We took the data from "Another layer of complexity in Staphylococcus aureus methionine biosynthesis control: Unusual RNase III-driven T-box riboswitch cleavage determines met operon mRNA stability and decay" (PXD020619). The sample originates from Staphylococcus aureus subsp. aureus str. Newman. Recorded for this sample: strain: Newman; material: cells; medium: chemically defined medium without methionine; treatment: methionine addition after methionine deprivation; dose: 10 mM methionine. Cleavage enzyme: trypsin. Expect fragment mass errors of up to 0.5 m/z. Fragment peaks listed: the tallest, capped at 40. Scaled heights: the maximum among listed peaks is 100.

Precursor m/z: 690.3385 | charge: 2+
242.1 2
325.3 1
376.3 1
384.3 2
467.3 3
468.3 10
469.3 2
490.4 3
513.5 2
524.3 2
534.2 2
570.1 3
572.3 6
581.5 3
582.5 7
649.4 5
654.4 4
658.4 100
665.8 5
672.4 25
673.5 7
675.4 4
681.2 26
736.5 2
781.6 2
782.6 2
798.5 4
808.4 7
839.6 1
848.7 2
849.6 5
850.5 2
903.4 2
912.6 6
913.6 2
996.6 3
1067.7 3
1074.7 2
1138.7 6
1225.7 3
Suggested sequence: GR(+10.01)EDNPGIM(+15.99)AASK(+8.01), near certain, 99%
Modified residues: a heavy SILAC label on R2, oxidation on M9 and a heavy SILAC label on K13
Chemical formula: C42[13C]12H92N12[15N]6O21S
Theoretical neutral mass: 1378.6630 Da
Error: -0.4 ppm
Explained intensity: 28%
Bonds covered: 7 of 12
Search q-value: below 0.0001
Protein match: Probable malate:quinone oxidoreductase 2 (mqo2, P65424)
Location: 163-175
Measured neutral mass: 1378.662 Da
Matched peaks: 384.3 y4 | 798.5 y8 | 912.6 y9 | 468.3 b4 | 582.5 b5 | 736.5 b7 | 849.6 b8 | 996.6 b9 | 1067.7 b10 | 1225.7 b12 | 325.3 a3 | 681.2 precursor-H2O²⁺ | 469.3 b4+i | 850.5 b8+i | 913.6 y9+i